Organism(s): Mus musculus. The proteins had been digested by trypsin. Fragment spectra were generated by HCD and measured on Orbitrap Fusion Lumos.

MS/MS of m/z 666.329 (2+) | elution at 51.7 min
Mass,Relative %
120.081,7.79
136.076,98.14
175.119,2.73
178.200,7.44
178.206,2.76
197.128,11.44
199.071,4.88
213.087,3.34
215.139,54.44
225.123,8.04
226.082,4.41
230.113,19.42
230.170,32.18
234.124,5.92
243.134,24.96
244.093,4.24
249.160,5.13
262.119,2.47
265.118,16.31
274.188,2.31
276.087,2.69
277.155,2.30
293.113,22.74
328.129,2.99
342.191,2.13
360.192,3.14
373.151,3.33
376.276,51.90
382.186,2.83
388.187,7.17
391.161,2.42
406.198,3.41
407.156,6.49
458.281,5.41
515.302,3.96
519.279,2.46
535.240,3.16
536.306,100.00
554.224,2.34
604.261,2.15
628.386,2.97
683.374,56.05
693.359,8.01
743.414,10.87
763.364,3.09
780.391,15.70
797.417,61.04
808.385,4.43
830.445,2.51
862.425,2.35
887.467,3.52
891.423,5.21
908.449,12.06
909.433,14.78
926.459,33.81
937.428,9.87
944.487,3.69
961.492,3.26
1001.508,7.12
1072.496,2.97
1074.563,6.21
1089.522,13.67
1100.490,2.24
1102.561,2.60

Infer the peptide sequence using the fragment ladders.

Precursor m/z = 666.329, charge = 2+, neutral mass = 1330.643 Da.

We read the y series from the C-terminus, starting from water plus a proton (19.018):
y1 376.276: +357.258 = K(+229.16)
y2 536.306: +160.030 = C(+57.02)
y3 683.374: +147.068 = F
y4 797.417: +114.043 = N
y5 926.459: +129.042 = E
y6 1089.522: +163.063 = Y
Spacing between the final y ion and MH+: 242.13 = a gap that could be E + L/I

b ions: N-terminus first, starting mass one proton (1.007):
b2 243.134: +242.127 = a gap that could be E + L/I
b3 406.198: +163.064 = Y
b4 535.240: +129.042 = E

Putting the steps together: {242.127}YENFC(+57.02)K(+229.16). This is not a full sequence.

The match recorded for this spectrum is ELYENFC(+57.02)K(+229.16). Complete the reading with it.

EL accounts for the 242.127 gap (calc. 242.127).
Calculated mass 1330.643 Da; observed 1330.643 Da.

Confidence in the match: secure, 99%
Peak assignments: y1 (376.276) | y2 (536.306) | y3 (683.374) | y4 (797.417) | y5 (926.459) | y6 (1089.522) | b2 (243.134) | b3 (406.198) | b4 (535.240) | y2-NH3 (519.279) | y4-NH3 (780.391) | y5-H2O (908.449) | y5-NH3 (909.433) | y6-NH3 (1072.496) | b2-H2O (225.123) | b3-H2O (388.187) | a2 (215.139) | internal EN-H2O (226.082) | internal NF-CO (234.124) | internal EN (244.093) | internal LY-CO (249.160) | internal NF (262.119) | internal YE-CO (265.118) | internal LY (277.155) | internal YE (293.113) | internal ENF-H2O (373.151) | internal ENF (391.161) | internal YEN (407.156) | internal YENF (554.224) | imm F (120.081) | imm Y (136.076) | tag ion (230.170)